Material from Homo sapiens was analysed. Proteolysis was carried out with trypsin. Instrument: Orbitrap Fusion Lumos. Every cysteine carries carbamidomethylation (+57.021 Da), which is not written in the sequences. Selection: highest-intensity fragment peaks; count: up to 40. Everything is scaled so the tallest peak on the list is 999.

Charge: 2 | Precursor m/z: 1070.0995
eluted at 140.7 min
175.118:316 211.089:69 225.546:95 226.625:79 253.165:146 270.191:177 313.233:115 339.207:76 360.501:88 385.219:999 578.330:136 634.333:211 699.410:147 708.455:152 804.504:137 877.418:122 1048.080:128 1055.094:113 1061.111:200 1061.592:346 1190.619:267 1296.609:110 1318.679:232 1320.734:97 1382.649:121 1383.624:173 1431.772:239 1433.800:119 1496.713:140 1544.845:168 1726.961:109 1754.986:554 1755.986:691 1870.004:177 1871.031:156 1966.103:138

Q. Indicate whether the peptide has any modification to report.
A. No.

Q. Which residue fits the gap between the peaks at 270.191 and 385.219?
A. Gap 115.028: aspartate (D), residue mass 115.027.

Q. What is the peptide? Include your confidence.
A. IRDPILLQSLLNEMNTLR
Confidence in the match: firm, 99%
Alternative assignments: none close

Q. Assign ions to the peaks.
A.
* 385.22 = b3
* 1755.99 = y15 iso1
* 1754.99 = y15
* 1061.59 = prec-NH3^2
* 175.12 = y1
* 1190.62 = y10
* 1431.77 = y12
* 1318.68 = y11
* 634.33 = y5
* 270.19 = b2
* 1870.00 = y16
* 1544.85 = y13
* 253.17 = b2-NH3
* 804.50 = b7-NH3
* 578.33 = b5-NH3
* 877.42 = y7

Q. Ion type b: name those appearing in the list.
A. b2 and b3.

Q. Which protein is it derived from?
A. Bestrophin-1 (BEST1, O76090), residues 201 to 218.

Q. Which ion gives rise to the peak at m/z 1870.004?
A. The peak at m/z 1870.004 is the ion y16, which here means the last 16 residues (DPILLQSLLNEMNTLR), charge 1+.

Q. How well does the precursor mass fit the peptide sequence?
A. The theoretical value, m/z 1070.1014, yields a relative error of -1.7 ppm.